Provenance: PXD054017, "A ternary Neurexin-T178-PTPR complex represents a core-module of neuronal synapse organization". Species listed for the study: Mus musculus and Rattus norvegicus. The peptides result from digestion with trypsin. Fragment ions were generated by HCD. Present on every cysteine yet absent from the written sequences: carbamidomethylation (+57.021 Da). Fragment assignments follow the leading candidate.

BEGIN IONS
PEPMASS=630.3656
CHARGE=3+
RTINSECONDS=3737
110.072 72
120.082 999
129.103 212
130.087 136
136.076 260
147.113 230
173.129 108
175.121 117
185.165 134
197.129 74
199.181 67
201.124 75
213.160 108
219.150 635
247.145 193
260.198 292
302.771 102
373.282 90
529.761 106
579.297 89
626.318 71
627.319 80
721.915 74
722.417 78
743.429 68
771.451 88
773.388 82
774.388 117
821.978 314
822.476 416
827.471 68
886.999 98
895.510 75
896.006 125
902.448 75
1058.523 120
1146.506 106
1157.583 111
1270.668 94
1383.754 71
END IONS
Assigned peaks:
147.113 → y1 +K
260.198 → y2 +L
373.282 → y3 +I
721.915 → y12²⁺
771.451 → y13²⁺ +V
821.978 → y14²⁺ +T
895.510 → y15²⁺ +F
247.145 → b2 +VF
129.103 → y1-H2O
130.087 → y1-NH3
886.999 → y15-NH3²⁺
219.150 → a2
173.129 → int TV-CO
185.165 → int VL-CO
201.124 → int TV
213.160 → int VL
120.082 → imm(F)
722.417 → y12²⁺ M+1
822.476 → y14²⁺ M+1
896.006 → y15²⁺ M+1
First choice: VFTVLREESENVLILK
Estimated confidence: 90%
PTMs: none
Chemical formula: C86H145N21O26
Precursor error: +4.2 ppm
Share of listed intensity explained: 70%
Bond coverage: 7 of 15
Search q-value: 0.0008
Source protein: Serine/threonine-protein phosphatase (Ppp3cc, E2CWF0)
Measured neutral mass: 1888.075 Da